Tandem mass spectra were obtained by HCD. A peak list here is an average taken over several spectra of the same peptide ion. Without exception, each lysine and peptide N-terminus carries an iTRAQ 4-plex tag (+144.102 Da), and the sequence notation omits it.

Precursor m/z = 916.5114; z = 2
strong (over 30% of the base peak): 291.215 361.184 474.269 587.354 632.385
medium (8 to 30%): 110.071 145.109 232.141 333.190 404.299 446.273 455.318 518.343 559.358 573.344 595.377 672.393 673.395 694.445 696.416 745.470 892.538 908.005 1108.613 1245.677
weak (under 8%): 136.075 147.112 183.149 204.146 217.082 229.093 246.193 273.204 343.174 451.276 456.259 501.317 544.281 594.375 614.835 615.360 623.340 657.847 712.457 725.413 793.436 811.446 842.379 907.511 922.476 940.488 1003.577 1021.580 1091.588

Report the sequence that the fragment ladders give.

At charge 2+, a precursor m/z of 916.5114 gives a neutral mass of 1831.008 Da.

y ions read from the C-terminal end; the starting point is water plus a proton (19.018):
y1 291.215: +272.197 = K(+144.10)
y2 404.299: +113.084 = L/I
y3 518.343: +114.044 = N
y4 632.385: +114.042 = N
y5 745.470: +113.085 = L/I
y6 892.538: +147.068 = F
y7 1021.580: +129.042 = E
y8 1108.613: +87.033 = S
y9 1245.677: +137.064 = H
Remaining mass between the last y ion and MH+: 586.34 = residues not identified by this step

Here is the b series, read from the N-terminus and starting from a proton (1.007):
b1 232.141: +231.134 = S with the terminal +144.10
b2 361.184: +129.043 = E
b3 474.269: +113.085 = L/I
b4 587.354: +113.085 = L/I
b6 811.446: +224.092 = tentatively H + S, order unknown
b7 940.488: +129.042 = E

Matched to SELLHSEFINNIK, 1831.008 Da calc. The steps do not tell L from I, so the letters chosen there are not shown by the ladders.

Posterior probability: 99%
Peak assignments: {"b3": 474.269, "b4": 587.354, "y1": 291.215, "b2": 361.184, "y4": 632.385, "y2": 404.299, "intact tag": 145.109, "a3": 446.273, "y8": 1108.613, "y3": 518.343, "a4": 559.358, "precursor-17^2": 908.005, "y9": 1245.677, "imm H": 110.071, "b1": 232.141, "y6": 892.538, "y5": 745.470, "a2": 333.190, "y7": 1021.580, "b7": 940.488, "y4-17": 615.360, "precursor-18^2": 907.511, "y8-17": 1091.588, "b6": 811.446, "b8^2": 544.281, "y9^2": 623.340, "a1": 204.146, "b7-18": 922.476, "b3-18": 456.259, "b6-18": 793.436, "y3-17": 501.317, "b10^2": 657.847, "b2-18": 343.174, "y7-18": 1003.577, "int. NN": 229.093, "y1-18": 273.204, "int. SE": 217.082}